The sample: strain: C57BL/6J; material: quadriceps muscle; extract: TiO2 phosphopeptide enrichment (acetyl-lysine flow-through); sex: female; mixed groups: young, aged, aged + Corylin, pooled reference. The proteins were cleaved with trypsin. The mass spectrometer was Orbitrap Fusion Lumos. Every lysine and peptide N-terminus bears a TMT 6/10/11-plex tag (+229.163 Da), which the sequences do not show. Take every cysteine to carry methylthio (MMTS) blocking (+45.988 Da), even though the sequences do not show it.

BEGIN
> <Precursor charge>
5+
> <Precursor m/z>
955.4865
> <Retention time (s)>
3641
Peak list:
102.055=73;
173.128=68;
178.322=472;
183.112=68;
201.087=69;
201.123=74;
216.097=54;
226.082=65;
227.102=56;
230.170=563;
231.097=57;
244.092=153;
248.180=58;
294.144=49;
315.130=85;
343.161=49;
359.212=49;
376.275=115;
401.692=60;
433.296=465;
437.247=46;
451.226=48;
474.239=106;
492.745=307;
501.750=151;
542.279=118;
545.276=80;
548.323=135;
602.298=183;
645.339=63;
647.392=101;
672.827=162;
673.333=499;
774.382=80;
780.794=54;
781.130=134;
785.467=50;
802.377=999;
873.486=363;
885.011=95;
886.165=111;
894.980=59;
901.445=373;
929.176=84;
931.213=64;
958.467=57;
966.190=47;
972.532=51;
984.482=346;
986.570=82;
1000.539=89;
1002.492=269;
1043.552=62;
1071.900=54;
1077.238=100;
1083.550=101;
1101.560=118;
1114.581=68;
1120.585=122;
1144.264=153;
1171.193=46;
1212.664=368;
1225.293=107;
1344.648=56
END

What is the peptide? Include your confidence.
EDAGAEVTVNEAETESQEEADVKDQAKPELPEVDGK [99%]

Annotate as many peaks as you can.
102.06 Imm-E; 173.13 internal VT-CO; 183.11 internal VT-H2O; 201.09 internal AE; 201.12 internal VT; 216.10 internal SQ; 226.08 internal NE-H2O; 227.10 internal PE; 230.17 whole tag; 231.10 internal ET; 244.09 internal NE; 315.13 internal NEA; 343.16 internal VNE; 359.21 b1; 376.28 y1; 433.30 y2; 437.25 y6++; 474.24 b2; 545.28 b3; 548.32 y3; 602.30 b4; 645.34 a5; 647.39 y4; 673.33 b5; 774.38 a6; 780.79 y15+++; 781.13 y15+++ isotope; 785.47 y10++; 802.38 b6; 873.49 y6; 885.01 y12++; 901.45 b7; 984.48 b8-H2O; 986.57 y7; 1000.54 y21+++; 1002.49 b8; 1043.55 y22+++; 1077.24 y23+++; 1083.55 b9-H2O; 1101.56 b9; 1212.66 y9; 1344.65 b11

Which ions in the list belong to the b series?
b1, b2, b3, b4, b5, b6, b7, b8, b9 and b11.

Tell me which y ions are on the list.
y1, y2, y3, y4, y6, y7, y9, y10, y12, y15, y21, y22 and y23.

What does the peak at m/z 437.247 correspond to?
m/z 437.247 represents y6++, namely the last 6 residues (PEVDGK), charge 2+.

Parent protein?
Smoothelin-like protein 1 (Smtnl1, Q99LM3), residues 166 to 201.